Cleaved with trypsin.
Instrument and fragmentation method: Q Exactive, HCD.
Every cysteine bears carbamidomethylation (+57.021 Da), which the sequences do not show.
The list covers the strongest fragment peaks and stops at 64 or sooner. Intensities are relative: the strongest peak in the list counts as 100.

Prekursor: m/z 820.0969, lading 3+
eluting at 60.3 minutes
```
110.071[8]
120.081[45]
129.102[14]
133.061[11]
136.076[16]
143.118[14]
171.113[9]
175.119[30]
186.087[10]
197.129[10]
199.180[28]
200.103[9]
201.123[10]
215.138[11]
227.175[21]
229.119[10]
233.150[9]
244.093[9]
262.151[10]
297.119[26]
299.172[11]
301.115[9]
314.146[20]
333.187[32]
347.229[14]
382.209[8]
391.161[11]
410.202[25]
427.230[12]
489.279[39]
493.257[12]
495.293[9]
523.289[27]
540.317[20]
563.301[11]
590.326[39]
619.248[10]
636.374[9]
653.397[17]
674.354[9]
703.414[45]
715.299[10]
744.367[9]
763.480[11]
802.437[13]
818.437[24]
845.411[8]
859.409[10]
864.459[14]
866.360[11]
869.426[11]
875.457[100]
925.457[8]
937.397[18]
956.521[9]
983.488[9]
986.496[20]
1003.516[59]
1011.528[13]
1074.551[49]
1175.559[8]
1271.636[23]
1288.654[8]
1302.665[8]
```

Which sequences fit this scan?
QGQLLLNNFGADLAQGDLTGVASR
Assignment confidence: 0.99

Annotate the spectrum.
120.081 is Imm-F | 143.118 is int(VA-CO) | 171.113 is int(VA) | 175.119 is y1 | 186.087 is b2 | 197.129 is int(LT-H2O) | 199.180 is int(LL-CO) | 200.103 is int(AQ) | 201.123 is int(DL-CO) | 215.138 is int(LT) | 227.175 is int(LL) | 229.119 is int(DL) | 244.093 is int(GAD) | 262.151 is y2 | 297.119 is b3-NH3 | 299.172 is int(GQL) | 301.115 is int(QGD) | 314.146 is b3 | 333.187 is y3 | 391.161 is int(FGAD) | 410.202 is b4-NH3 | 427.230 is b4 | 489.279 is y5 | 493.257 is y10-H2O++ | 523.289 is b5-NH3 | 540.317 is b5 | 590.326 is y6 | 636.374 is b6-NH3 | 653.397 is b6 | 703.414 is y7 | 818.437 is y8 | 864.459 is b8-NH3 | 875.457 is y9 | 986.496 is y10-NH3 | 1003.516 is y10 | 1011.528 is b9-NH3 | 1074.551 is y11 | 1271.636 is b12 | 1302.665 is y13

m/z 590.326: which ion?
m/z 590.326 is assigned as y6, that is, the last 6 residues (TGVASR), charge 1+.

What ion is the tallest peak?
The peak at m/z 875.457 is the ion y9, which here means the last 9 residues (GDLTGVASR), charge 1+.